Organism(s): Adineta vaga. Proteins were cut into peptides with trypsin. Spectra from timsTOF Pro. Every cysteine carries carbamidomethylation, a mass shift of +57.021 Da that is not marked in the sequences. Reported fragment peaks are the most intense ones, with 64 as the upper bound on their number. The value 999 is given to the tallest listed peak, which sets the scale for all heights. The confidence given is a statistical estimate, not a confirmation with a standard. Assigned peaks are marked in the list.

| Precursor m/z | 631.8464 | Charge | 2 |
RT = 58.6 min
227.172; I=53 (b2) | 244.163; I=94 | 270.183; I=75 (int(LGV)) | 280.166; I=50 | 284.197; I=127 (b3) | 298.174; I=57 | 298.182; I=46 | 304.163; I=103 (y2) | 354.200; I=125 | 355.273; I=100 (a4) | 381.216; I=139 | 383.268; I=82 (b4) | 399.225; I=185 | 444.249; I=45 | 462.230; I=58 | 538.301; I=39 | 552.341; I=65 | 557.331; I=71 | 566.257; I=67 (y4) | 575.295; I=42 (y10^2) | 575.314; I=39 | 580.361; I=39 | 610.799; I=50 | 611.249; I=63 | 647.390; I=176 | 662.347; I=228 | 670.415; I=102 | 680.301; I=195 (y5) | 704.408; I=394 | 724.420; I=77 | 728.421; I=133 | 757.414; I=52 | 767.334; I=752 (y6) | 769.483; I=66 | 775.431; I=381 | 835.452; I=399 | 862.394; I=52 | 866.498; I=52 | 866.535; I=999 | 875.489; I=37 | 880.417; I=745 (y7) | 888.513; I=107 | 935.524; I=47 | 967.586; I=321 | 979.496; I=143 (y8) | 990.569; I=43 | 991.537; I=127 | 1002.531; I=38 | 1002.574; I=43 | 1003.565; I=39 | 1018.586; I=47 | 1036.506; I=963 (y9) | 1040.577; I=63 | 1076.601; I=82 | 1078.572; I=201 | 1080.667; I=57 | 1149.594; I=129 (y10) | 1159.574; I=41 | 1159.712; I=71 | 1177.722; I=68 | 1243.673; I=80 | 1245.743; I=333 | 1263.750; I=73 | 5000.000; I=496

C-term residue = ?
R, that is, arginine.

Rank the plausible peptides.
ILGVISNFDER
Certainty: 0.99
Also possible: none close

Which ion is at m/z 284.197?
The identity of the m/z 284.197 peak is b3: the first 3 residues (ILG), charge 1+.